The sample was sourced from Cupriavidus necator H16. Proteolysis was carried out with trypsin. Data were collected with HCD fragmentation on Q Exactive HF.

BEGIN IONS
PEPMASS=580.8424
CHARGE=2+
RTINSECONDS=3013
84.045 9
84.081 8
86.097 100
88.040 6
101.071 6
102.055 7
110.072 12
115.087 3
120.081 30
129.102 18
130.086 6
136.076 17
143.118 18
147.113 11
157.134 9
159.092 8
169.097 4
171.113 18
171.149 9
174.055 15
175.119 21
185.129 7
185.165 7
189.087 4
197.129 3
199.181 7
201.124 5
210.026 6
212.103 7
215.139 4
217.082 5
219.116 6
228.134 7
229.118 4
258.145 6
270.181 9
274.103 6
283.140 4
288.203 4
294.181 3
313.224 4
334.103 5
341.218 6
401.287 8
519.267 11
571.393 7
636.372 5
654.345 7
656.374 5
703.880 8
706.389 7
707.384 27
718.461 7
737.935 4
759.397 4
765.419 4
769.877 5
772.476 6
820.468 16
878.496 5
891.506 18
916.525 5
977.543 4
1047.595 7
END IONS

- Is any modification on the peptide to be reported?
  No, nothing to report.

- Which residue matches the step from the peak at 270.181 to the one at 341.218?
  The step is 71.037; alanine (A) has residue mass 71.037 and matches it.

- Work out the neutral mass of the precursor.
  By the relation M = (m/z − 1.00728) × 2, M is 1159.670 Da.

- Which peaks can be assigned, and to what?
  175.119 is y1 | 707.384 is y6 | 820.468 is y7 | 891.506 is y8 | 1047.595 is y10 | 171.113 is b2 | 270.181 is b3 | 341.218 is b4 | 143.118 is a2 | 313.224 is a4 | 157.134 is int AL-28 | 185.129 is int AL | 197.129 is int IT-18 | 215.139 is int IT | 228.134 is int GVA | 86.097 is imm. L/I | 120.081 is imm. F

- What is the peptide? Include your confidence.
  IGVALGNFITR
Estimated probability: 0.99

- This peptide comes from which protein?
  Putative pre-16S rRNA nuclease (H16_A2915, Q0K7N0), residues 25 to 35.

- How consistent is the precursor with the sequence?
  By calculation the m/z is 580.8429, which means an error of -0.9 ppm.